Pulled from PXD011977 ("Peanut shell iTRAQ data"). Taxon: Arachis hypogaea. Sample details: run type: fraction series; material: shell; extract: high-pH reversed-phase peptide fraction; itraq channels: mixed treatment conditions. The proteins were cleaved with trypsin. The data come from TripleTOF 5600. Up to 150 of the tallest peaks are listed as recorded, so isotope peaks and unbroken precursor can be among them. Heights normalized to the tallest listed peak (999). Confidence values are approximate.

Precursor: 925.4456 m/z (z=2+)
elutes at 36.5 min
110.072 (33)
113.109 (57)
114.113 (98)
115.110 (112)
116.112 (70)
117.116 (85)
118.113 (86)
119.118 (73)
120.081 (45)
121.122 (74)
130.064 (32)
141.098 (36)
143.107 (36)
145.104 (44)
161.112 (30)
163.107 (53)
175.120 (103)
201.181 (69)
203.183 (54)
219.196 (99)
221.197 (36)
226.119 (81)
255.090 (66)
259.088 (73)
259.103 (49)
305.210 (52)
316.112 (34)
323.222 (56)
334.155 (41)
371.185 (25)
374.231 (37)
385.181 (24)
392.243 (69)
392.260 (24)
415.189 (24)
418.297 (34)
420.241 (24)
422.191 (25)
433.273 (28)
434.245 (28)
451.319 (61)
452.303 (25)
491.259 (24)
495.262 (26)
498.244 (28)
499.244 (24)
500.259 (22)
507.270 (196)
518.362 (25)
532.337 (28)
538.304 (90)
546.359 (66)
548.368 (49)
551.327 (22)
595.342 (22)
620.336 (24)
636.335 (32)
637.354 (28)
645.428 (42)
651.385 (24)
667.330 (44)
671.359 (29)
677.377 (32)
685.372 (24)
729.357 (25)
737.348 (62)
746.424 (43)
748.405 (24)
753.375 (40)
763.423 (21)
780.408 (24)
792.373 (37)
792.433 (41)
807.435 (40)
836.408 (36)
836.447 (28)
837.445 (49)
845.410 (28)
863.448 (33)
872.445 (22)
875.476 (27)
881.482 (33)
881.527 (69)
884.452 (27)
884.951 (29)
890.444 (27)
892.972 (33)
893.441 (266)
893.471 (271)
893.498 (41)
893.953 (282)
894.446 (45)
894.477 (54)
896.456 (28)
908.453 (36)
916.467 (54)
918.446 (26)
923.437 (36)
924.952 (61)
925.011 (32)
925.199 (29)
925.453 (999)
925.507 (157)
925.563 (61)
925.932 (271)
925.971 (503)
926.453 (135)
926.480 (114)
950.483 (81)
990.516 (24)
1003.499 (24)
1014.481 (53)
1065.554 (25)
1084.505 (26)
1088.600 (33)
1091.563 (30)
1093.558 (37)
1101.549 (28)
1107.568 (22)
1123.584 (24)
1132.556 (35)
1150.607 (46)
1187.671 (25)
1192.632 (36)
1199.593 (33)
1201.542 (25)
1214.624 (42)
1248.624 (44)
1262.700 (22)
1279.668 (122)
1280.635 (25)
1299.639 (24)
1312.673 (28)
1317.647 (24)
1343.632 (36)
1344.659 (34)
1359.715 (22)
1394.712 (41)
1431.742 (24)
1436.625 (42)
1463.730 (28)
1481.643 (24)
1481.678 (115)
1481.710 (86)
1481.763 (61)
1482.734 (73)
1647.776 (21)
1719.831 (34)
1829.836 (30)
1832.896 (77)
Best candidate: [iTRAQ8plex]-SDETVSM[Oxidation]IESYLR
Confidence: 0.99
Matched intensity: 34% | Protein: Aconitate hydratase (Ahy_Scaffold1g107159, A0A444WUR2) | Protein positions: 332-344 | Species: Arachis hypogaea | Observed mass: 1848.877 Da | Order not fixed by the main ion series: S10-L12
Fragment ions: 113.109: reporter ion | 114.113: reporter ion | 115.110: reporter ion | 116.112: reporter ion | 117.116: reporter ion | 118.113: reporter ion | 119.118: reporter ion | 121.122: reporter ion | 175.120: y1 | 305.210: whole tag | 392.243: b1 | 434.245: y3-NH3 | 507.270: b2 | 538.304: y4 | 636.335: b3 | 667.330: y5 | 737.348: b4 | 763.423: y6-NH3 | 780.408: y6 | 836.447: b5 | 863.448: y7-CH4SO | 893.471: precursor-CH4SO++ | 916.467: precursor-H2O++ | 923.437: b6 | 925.453: precursor++ | 950.483: y8-CH4SO | 1014.481: y8 | 1150.607: y10-CH4SO | 1214.624: y10 | 1248.624: b9-CH4SO | 1312.673: b9 | 1343.632: y11